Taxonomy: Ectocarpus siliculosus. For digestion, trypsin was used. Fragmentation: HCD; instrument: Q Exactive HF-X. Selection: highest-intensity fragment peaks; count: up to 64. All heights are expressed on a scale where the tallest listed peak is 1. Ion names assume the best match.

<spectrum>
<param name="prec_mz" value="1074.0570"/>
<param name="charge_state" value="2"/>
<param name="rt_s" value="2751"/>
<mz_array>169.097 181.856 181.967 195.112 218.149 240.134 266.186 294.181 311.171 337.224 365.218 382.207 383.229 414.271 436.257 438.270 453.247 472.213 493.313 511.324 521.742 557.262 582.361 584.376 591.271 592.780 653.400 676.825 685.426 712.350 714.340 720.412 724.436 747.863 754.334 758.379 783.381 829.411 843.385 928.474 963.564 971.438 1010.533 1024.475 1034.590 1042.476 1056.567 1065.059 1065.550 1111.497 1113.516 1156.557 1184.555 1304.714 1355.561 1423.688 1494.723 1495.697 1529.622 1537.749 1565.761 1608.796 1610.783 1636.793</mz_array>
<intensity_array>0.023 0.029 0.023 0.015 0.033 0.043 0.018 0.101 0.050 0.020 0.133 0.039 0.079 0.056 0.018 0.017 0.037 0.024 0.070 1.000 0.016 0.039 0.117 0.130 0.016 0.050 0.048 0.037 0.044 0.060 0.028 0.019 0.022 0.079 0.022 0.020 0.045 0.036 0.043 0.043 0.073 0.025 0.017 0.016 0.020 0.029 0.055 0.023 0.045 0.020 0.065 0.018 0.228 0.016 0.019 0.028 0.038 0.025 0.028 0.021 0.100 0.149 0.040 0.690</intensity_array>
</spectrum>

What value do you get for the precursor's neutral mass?
A neutral mass of 2146.099 Da follows from (m/z − 1.00728) × 2.

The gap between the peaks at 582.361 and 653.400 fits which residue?
Delta = 71.039; match: alanine (A) (residue mass 71.037).

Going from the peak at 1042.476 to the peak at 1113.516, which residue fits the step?
The spacing comes out at 71.040. That corresponds to alanine (A), residue mass 71.037.

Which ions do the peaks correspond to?
218.149: y2+; 414.271: y4+; 511.324: y5+; 582.361: y6+; 653.400: y7+; 724.436: y8+; 963.564: y11+; 1034.590: y12+; 472.213: b4+; 714.340: b6+; 843.385: b7+; 971.438: b9+; 1042.476: b10+; 1113.516: b11+; 557.262: b11++; 1184.555: b12+; 592.780: b12++; 676.825: b14++; 1423.688: b15+; 712.350: b15++; 1494.723: b16+; 747.863: b16++; 1565.761: b17+; 783.381: b17++; 1636.793: b18+; 1024.475: b10-H2O+; 1156.557: a12+; 1608.796: a18+; 1065.059: parent-H2O++; 1065.550: parent-NH3++; 169.097: int(AP); 195.112: int(PP); 240.134: int(AAP); 294.181: int(PPV); 311.171: int(AAAP); 365.218: int(APPV); 382.207: int(PAAAA); 453.247: int(PAAAAA)

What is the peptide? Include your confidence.
RGEEIEEGAAAAPAAAAAPPVAK
How sure: confident, 99%

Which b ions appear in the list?
b4, b6, b7, b9, b10, b11, b12, b14, b15, b16, b17 and b18.

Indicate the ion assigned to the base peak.
The identity of the m/z 511.324 peak is y5+: the last 5 residues (PPVAK), charge 1+.